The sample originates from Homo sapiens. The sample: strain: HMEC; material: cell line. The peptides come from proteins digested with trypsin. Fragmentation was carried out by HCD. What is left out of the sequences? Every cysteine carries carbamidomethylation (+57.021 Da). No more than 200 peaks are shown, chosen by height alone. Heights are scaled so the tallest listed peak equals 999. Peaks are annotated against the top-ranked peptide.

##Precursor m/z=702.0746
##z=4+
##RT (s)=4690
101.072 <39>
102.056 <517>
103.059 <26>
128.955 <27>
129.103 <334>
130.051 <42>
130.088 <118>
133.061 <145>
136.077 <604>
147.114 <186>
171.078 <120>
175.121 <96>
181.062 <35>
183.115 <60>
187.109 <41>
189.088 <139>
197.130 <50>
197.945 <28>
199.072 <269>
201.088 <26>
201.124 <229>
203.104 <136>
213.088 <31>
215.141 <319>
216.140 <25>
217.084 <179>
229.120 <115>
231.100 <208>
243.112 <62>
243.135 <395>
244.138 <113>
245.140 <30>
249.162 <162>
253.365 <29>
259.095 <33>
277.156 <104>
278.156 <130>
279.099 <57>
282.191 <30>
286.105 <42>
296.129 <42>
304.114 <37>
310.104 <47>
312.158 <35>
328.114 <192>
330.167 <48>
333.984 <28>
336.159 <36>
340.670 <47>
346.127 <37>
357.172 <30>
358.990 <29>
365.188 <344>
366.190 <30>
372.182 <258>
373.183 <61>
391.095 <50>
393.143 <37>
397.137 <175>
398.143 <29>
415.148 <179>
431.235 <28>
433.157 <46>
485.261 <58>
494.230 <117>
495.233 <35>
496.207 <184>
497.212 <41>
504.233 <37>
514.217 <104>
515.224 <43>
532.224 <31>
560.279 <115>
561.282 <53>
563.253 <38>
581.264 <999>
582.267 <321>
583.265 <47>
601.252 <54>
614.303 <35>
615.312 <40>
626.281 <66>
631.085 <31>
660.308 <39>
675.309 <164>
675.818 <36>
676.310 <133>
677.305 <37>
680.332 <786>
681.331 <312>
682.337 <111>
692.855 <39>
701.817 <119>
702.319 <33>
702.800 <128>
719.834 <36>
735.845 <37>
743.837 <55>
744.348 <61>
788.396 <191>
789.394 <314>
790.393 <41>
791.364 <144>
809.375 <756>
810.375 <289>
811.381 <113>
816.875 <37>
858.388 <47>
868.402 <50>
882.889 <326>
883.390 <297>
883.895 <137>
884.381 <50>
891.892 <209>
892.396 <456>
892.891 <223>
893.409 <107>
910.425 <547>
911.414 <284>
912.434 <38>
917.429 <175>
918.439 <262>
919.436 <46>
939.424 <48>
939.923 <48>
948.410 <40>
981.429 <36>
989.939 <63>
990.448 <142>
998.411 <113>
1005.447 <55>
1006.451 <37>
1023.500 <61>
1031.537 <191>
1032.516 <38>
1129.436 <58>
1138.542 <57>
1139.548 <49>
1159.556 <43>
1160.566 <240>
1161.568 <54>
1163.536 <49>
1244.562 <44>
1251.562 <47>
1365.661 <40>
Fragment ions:
imm Q: 101.07
a1: 102.06
a1 13C: 103.06
y1-H2O: 129.10
y1-NH3: 130.09
imm Y: 136.08
y1: 147.11
int. SV: 187.11
a2: 189.09
int. LT-H2O: 197.13
b2-H2O: 199.07
int. DL-CO: 201.12
int. TE-CO: 203.10
int. TE-H2O: 213.09
int. LT: 215.14
b2: 217.08
int. DL: 229.12
int. TE: 231.10
int. QN: 243.11
int. EE: 259.10
y2: 278.16
int. YD: 279.10
int. SES-H2O: 286.11
int. SES: 304.11
int. DLT-H2O: 312.16
b3-H2O: 328.11
int. DLT: 330.17
y6++: 340.67
b3: 346.13
y3: 365.19
y3 13C: 366.19
int. NYD: 393.14
b4-H2O: 415.15
b4: 433.16
y4: 494.23
y4 13C: 495.23
a5: 504.23
b5-H2O: 514.22
b5-H2O 13C: 515.22
b5: 532.22
y5-H2O: 563.25
y5: 581.26
y5 13C: 582.27
y5 13C2: 583.27
b6-H2O: 601.25
y6: 680.33
y6 13C: 681.33
y6 13C2: 682.34
b13-H2O++: 743.84
y7-H2O: 791.36
y7: 809.38
y7 13C: 810.38
y7 13C2: 811.38
b8-H2O: 858.39
b15-H2O++: 882.89
b15-H2O++ 13C: 883.39
b15-H2O++ 13C2: 883.90
b15++: 891.89
y8: 910.43
b16-H2O++: 939.42
b16-H2O++ 13C: 939.92
b17-NH3++: 990.45
b9: 1005.45
b9 13C: 1006.45
y9: 1023.50
y10: 1138.54
y10 13C: 1139.55
b11-H2O: 1244.56
Peptide matches:
1. ESESVSKEEKEQNYDLTEVSESMK (prob. 0.99)
Modified residues: none; Chemical formula: C115H185N29O50S; Theoretical neutral mass: 2804.2546 Da; Precursor error: +5.2 ppm; Bonds covered: 15 of 23; Protein: Protein ecdysoneless homolog (ECD, O95905); Organism: Homo sapiens